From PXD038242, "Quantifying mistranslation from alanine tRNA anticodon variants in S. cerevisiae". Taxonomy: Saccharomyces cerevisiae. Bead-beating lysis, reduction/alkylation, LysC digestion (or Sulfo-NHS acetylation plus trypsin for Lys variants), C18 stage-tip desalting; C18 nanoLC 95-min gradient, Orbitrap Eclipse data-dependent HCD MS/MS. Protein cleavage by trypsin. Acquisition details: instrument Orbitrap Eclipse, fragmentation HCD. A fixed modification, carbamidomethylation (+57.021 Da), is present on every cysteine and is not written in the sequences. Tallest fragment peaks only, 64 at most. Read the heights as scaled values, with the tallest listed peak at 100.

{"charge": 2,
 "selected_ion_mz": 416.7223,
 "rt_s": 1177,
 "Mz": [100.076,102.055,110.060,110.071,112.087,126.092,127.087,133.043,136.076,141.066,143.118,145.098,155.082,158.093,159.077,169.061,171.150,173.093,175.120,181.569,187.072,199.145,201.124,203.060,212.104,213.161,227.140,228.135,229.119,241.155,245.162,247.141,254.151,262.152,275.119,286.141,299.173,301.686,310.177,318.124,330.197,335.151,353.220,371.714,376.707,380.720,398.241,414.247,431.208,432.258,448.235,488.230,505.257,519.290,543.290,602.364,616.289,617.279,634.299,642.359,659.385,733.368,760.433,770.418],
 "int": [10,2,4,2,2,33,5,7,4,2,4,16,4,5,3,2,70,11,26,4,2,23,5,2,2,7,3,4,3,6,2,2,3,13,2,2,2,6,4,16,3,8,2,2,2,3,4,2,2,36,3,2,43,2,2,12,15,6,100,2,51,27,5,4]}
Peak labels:
175.120 y1 +R
335.151 y2 +C
448.235 y3 +L
505.257 y4 +G
634.299 y5 +E
733.368 y6 +V
199.145 b2 +VV
158.093 y1-NH3
318.124 y2-NH3
431.208 y3-NH3
488.230 y4-NH3
616.289 y5-H2O
617.279 y5-NH3
310.177 b3-H2O
171.150 a2
159.077 internal EG-CO
169.061 internal EG-H2O
187.072 internal EG
201.124 internal VE-CO
229.119 internal VE
286.141 internal VEG
102.055 immonium E
112.087 immonium R-NH3
133.043 immonium C(cam)
Candidate peptides:
  VVEGLCR (confidence 99%)
Elemental formula: C34H61N11O11S
Calculated monoisotopic mass: 831.4273 Da
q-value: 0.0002
Source protein: Elongator complex protein 1 (IKI3, Q06706)
Location: 1276-1282
Taxon: Saccharomyces cerevisiae
Measured neutral mass: 831.430 Da